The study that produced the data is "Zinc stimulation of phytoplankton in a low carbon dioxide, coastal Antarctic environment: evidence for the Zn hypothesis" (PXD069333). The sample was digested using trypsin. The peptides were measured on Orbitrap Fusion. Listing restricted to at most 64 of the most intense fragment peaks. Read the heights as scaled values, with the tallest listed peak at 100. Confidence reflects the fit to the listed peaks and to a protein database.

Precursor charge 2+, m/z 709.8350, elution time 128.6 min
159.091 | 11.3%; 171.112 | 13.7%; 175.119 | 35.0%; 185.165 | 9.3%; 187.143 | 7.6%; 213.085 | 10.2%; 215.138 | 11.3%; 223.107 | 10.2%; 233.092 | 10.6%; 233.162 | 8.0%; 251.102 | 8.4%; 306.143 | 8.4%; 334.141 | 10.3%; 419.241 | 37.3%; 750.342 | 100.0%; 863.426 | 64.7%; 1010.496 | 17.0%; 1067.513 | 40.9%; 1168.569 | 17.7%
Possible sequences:
* YSTGFISEDMIR - 0.99
Chemical formula: C62H95N15O21S | Mass error: +0.5 ppm | Intensity explained: 83% | Precursor neutral mass: 1417.655 Da
What each peak is: 175.119 is y1; 223.107 is a2; 233.092 is b2-H2O; 251.102 is b2; 306.143 is internal TGF; 334.141 is b3-H2O; 419.241 is y3; 750.342 is y6; 863.426 is y7; 1010.496 is y8; 1067.513 is y9; 1168.569 is y10